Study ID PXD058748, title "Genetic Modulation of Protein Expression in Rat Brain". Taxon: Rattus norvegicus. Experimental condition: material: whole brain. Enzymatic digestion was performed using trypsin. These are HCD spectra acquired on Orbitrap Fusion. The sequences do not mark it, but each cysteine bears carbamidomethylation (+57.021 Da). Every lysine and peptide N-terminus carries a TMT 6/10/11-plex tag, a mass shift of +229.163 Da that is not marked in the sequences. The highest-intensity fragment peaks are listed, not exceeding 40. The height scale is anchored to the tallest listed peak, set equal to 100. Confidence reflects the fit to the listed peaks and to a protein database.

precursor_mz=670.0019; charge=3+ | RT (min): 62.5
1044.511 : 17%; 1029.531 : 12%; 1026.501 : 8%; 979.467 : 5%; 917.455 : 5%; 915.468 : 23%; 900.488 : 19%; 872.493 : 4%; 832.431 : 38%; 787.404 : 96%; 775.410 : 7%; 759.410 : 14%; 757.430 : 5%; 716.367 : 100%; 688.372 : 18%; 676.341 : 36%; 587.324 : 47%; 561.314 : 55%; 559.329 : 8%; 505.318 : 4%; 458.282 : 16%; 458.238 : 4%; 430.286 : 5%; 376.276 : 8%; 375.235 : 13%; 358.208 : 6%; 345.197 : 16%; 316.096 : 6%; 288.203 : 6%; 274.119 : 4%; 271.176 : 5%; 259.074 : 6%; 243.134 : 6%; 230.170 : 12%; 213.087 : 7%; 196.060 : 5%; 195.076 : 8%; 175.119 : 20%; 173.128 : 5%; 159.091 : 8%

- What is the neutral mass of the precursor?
  In daltons, 2006.984, from (m/z − 1.00728) × 3.

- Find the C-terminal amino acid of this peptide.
  Arginine (R).

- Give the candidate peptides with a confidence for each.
    DLEEALEM[Oxidation]GVDWSLR | confident, 99%

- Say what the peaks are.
  175.119 (y1), 288.203 (y2), 375.235 (y3), 561.314 (y4), 676.341 (y5), 775.410 (y6), 832.431 (y7), 979.467 (y8), 345.197 (b1), 458.282 (b2), 587.324 (b3), 716.367 (b4), 787.404 (b5), 900.488 (b6), 1029.531 (b7), 271.176 (y2-NH3), 358.208 (y3-NH3), 915.468 (y8-CH4SO), 1044.511 (y9-CH4SO), 430.286 (a2), 559.329 (a3), 688.372 (a4), 759.410 (a5), 872.493 (a6), 243.134 (int LE), 274.119 (int WS), 159.091 (immonium W), 230.170 (whole tag)

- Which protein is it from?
  RNA-splicing ligase RtcB homolog (Rtcb, Q6AYT3), residues 167 to 181.